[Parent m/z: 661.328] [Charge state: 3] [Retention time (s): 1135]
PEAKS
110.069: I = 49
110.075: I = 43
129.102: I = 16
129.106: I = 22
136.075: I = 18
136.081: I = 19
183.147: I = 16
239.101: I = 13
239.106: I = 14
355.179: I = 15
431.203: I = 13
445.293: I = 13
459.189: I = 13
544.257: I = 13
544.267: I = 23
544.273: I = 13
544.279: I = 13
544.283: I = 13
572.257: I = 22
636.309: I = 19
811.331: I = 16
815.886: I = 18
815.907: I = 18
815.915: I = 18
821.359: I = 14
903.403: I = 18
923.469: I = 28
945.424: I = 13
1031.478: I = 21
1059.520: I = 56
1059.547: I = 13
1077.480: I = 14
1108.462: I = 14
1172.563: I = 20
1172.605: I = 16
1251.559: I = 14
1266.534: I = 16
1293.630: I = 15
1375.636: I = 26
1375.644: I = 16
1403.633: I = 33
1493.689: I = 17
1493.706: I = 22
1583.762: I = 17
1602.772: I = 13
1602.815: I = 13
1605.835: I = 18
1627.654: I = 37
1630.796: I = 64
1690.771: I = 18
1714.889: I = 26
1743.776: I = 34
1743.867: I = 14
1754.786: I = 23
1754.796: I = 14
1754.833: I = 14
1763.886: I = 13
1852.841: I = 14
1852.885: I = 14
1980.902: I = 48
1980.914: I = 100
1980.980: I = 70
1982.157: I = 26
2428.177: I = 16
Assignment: KVLDYDTSHIYTGHIYG 0.90
Modifications: none
Chemical formula: C91H132N22O28
Share of listed intensity explained: 23%
Taxon: Homo sapiens
Peak assignments:
- b14+, 1630.80
- b9+, 1059.52
- imm(H), 110.07
- y8+, 923.47
- b13+, 1493.71
- b14++, 815.91
- imm(Y), 136.08
- b10+, 1172.61
- y14++, 821.36
- y15+, 1754.80
- b15+, 1743.87
- y2+, 239.10

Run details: The sample comes from Homo sapiens. Recorded for this sample: run type: fraction series; strain: IHW09052; material: HLA-homozygous B lymphoblastoid cells; medium: RPMI with 15% fetal bovine serum and sodium pyruvate; extract: HLA-DQ-bound peptides (SPVL3 antibody affinity eluate); fraction: RP-HPLC fraction 20. The peptides were analyzed without enzymatic digestion. Data were collected on TripleTOF 5600.